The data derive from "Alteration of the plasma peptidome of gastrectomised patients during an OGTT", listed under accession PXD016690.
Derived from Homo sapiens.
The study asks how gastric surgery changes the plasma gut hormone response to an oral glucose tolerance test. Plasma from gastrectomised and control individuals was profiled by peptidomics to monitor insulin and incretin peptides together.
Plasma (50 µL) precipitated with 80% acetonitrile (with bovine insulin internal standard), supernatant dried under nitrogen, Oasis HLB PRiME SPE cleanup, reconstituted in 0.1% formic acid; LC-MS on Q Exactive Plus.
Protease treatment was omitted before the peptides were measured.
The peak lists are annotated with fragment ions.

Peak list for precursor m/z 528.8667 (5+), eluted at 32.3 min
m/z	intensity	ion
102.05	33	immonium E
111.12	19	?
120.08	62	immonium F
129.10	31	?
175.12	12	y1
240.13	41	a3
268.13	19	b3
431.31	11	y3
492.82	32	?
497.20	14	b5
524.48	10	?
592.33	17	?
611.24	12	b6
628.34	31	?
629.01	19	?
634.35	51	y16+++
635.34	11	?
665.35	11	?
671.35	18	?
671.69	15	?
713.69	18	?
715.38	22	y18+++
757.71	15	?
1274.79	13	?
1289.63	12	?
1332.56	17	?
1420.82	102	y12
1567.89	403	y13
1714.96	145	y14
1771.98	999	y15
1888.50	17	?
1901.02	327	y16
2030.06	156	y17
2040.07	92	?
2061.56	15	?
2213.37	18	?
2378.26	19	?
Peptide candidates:
1. [-17.0265]-QGVNDNEEGFFSARGHRPLDKKR, probability 0.90
Formula: C113H174N38O36 | Mass error: +0.7 ppm | Matched intensity: 84% | Bonds covered: 10 of 22 | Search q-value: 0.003 | Protein: Fibrinogen beta chain (FGB, P02675) | Location: 31-53 | Taxon: Homo sapiens | Precursor neutral mass: 2639.297 Da | Residues whose order the peaks leave open: Q1-V3, N4-D5, S12-D20